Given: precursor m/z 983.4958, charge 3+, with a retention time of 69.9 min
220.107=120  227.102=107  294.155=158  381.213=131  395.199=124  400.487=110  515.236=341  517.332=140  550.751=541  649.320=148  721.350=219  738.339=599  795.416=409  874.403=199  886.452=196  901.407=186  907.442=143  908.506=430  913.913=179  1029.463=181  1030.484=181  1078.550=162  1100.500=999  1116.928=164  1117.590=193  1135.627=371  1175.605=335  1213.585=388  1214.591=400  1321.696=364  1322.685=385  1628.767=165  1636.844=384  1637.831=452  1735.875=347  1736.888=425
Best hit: VH(+57.02)TVEDYQAIVDAEWNILYDKLEK 35% or (+57.02)-VHTVEDYQAIVDAEWNILYDKLEK 35%
Neutral mass: 2947.466 Da
Labelled peaks for the leading candidate:
y4 517.332
y6 795.416
y7 908.506
y9 1135.627
y10 1321.696
y13 1636.844
y14 1735.875
b2 294.155
b3 395.199
b6 738.339
b7 901.407
b8 1029.463
b8^2+ 515.236
b9 1100.500
b9^2+ 550.751
b10 1213.585
b10 M+1 1214.591
y14 M+1 1736.888

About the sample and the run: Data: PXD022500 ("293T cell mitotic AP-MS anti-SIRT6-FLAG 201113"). The sample was prepared from Homo sapiens. Recorded for this sample: strain: HEK293T; material: cells; treatment: paclitaxel (mitotic arrest); time: mitosis; medium: DMEM with 10% fetal bovine serum; extract: anti-FLAG immunoprecipitation, in-gel digest. The peptides come from proteins digested with trypsin. Spectra were acquired by HCD fragmentation; the instrument was Q Exactive HF.